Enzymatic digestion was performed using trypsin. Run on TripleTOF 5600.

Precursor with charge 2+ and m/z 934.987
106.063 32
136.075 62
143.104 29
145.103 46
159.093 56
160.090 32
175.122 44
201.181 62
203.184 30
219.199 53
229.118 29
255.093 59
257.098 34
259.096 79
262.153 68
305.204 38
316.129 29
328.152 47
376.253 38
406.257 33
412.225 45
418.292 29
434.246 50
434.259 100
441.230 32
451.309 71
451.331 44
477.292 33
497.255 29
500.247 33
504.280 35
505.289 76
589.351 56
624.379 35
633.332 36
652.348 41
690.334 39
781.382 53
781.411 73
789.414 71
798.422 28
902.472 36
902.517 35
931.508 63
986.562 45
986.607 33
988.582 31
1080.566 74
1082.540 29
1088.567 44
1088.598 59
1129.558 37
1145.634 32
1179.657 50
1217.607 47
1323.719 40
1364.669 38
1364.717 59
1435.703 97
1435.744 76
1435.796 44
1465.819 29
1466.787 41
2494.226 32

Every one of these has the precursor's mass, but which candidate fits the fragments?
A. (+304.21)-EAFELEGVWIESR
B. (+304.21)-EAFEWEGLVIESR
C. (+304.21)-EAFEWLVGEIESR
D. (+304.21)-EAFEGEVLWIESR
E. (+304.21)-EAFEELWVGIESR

Option C.

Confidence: near certain
Peak labels: immonium W at 159.093; y1 at 175.122; y2 at 262.153; a1 at 406.257; b1 at 434.259; a2 at 477.292; y4 at 504.280; b2 at 505.289; y5 at 633.332; b3 at 652.348; y6 at 690.334; b4 at 781.411; y7 at 789.414; b6 at 1080.566; y9 at 1088.567; b7 at 1179.657; y10 at 1217.607; y11 at 1364.669; y12 at 1435.703